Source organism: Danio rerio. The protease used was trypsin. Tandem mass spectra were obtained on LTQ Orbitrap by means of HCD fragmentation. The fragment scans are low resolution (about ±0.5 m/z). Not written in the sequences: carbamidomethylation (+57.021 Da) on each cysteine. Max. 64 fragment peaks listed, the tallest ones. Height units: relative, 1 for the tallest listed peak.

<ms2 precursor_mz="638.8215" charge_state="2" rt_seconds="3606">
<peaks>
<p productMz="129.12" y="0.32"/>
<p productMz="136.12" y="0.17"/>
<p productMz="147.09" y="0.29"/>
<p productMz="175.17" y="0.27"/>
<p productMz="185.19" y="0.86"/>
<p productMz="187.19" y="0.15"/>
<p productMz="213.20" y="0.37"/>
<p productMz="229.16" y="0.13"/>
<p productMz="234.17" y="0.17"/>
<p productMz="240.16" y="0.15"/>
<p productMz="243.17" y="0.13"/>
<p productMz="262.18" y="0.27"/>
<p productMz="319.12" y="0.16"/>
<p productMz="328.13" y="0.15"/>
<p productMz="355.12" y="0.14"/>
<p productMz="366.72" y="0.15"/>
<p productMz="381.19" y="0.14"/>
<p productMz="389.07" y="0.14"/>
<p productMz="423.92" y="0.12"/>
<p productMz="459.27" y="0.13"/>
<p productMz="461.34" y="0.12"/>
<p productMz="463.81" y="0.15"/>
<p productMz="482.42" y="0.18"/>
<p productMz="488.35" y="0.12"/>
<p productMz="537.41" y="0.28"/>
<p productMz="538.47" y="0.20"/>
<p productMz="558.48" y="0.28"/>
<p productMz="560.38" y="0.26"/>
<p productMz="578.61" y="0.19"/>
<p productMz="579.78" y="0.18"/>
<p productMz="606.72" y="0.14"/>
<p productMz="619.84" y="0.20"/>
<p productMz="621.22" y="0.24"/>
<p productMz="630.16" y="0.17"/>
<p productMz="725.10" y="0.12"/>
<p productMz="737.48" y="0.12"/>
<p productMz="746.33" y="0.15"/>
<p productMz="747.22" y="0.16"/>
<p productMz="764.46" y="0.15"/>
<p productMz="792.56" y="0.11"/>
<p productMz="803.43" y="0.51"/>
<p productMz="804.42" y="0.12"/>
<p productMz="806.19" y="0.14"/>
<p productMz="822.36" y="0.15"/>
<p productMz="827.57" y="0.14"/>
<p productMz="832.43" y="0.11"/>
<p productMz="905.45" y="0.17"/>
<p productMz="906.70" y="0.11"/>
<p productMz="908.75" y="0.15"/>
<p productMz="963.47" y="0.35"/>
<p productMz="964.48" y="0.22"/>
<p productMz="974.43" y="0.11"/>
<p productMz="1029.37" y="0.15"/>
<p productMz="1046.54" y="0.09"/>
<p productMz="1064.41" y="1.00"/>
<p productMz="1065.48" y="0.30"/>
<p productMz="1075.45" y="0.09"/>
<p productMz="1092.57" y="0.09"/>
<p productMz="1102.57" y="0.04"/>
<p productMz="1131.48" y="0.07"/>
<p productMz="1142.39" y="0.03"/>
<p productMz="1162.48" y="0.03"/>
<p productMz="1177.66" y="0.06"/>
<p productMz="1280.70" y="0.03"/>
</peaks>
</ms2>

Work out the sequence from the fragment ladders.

The precursor, m/z 638.8215 with charge state 2+, has neutral mass 1275.628 Da.

y ions, from the C-terminus, starting at water plus a proton (19.018):
y1 147.09: +128.07 = K/Q
y? 560.38: +413.29 = a stretch of undetermined residues
y? 746.33: +185.95 = W
y? 803.43: +57.10 = G
y? 963.47: +160.04 = C(+57.02)
y? 1064.41: +100.94 = T
y? 1177.66: +113.25 = L/I
What is left from the last y ion to MH+: 98.98 = V

b ladder as read from the N-terminus, with a proton (1.007) as the base:
b2 213.20: +212.19 = a gap that could be D + P, or L/I + V
b? 832.43: +619.23 = a stretch of undetermined residues

The complement of y 560.38 lies 115.17 from b 832.43: D
The complement of y 147.09 lies 298.12 from b 832.43: a stretch of undetermined residues

The steps fix VLTCGWD{298.12}(K/Q), where a mass stands for residues that they leave open. I and L are not distinguished.

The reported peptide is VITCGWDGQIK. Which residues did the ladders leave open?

GQI accounts for the 298.12 gap (calc. 298.164).
The whole peptide comes to 1275.628 Da, against 1275.628 measured.

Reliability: firm
Ions assigned: [(147.09, "y1"), (560.38, "y5"), (746.33, "y6"), (803.43, "y7"), (963.47, "y8"), (482.42, "y8^2"), (1064.41, "y9"), (1177.66, "y10"), (213.20, "b2"), (832.43, "b7"), (129.12, "y1-18"), (243.17, "y2-17"), (1046.54, "y9-18"), (185.19, "a2"), (1102.57, "a10"), (804.42, "y7 13C"), (964.48, "y8 13C"), (1065.48, "y9 13C")]